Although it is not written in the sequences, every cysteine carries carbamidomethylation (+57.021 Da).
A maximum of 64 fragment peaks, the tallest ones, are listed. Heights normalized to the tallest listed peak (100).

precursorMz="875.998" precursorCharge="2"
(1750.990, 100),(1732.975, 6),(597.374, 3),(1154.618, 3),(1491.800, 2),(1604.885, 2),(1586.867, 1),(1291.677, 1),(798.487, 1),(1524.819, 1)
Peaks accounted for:
ion	m/z
y5	597.374
y14	1524.819
b7	798.487
b11	1154.618
b12	1291.677
b14	1491.800
b15	1604.885
b15-H2O	1586.867
p	1750.990
Shortlist:
1) LLNSITRPGSDHVTLK (prob. 0.90)
Theoretical neutral mass: 1749.9737 Da | Matched intensity: 95% | Bonds covered: 6 of 15 | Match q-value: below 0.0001 | Observed mass: 1749.981 Da

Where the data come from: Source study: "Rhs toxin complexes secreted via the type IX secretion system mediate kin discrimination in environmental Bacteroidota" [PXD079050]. The sample was obtained from Chryseobacterium nematophagum. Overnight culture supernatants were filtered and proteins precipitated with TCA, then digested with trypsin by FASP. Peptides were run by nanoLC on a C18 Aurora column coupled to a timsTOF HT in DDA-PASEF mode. Sample details: material: culture supernatant (secreted proteins); genotype: wild type; time: overnight culture; extract: TCA precipitation. Digestion: trypsin. The spectra were recorded on timsTOF HT.